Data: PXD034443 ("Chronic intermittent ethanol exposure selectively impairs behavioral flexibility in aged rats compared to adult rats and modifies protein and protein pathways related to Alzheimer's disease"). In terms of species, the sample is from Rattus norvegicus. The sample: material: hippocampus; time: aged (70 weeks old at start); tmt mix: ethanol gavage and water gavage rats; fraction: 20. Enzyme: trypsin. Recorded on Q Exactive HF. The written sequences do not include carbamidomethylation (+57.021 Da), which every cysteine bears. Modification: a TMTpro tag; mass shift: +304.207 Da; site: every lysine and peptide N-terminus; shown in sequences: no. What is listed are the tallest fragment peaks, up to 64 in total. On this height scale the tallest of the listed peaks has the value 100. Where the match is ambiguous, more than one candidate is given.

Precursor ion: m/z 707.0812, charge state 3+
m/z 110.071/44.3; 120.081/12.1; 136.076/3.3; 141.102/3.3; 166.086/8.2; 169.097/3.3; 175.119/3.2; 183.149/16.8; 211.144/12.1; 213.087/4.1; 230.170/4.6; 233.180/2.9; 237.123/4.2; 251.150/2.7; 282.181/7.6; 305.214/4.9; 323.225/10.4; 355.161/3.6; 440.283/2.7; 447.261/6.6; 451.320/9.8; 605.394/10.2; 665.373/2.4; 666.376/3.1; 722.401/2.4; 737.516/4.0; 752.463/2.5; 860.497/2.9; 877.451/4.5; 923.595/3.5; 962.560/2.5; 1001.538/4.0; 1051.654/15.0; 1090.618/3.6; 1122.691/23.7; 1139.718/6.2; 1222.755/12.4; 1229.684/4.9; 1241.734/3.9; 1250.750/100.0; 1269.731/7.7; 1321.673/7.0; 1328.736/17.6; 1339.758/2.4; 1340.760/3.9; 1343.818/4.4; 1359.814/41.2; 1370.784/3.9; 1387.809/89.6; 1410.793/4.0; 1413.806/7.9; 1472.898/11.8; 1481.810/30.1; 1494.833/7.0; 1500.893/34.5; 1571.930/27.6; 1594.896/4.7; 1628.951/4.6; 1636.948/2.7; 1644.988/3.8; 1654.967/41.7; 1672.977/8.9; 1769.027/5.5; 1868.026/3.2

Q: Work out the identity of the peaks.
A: 1250.750 b5 | 1387.809 b6 | 110.071 H immonium | 1654.967 b9-18 | 1359.814 a6 | 1500.893 b7 | 1571.930 b8 | 1122.691 b4 | 183.149 internal PL-28 | 1051.654 b3 | 1222.755 a5 | 120.081 F immonium | 211.144 internal PL | 1472.898 a7 | 1672.977 b9 | 166.086 y1 | 282.181 internal PLA | 447.261 y4 | 305.214 tag ion | 237.123 y2 | 737.516 b1 | 1370.784 b6-17 | 1644.988 a9 | 923.595 b2 | 251.150 internal HL

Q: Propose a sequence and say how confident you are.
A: KWQAQHLATPLAF
Probability correct: 99%
Other contenders: nothing close

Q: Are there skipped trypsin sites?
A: Yes, 1; the enzyme did not cut after K1.

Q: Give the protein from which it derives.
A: NAD-dependent protein deacylase sirtuin-5, mitochondrial (Sirt5, Q68FX9), residues 79 to 91.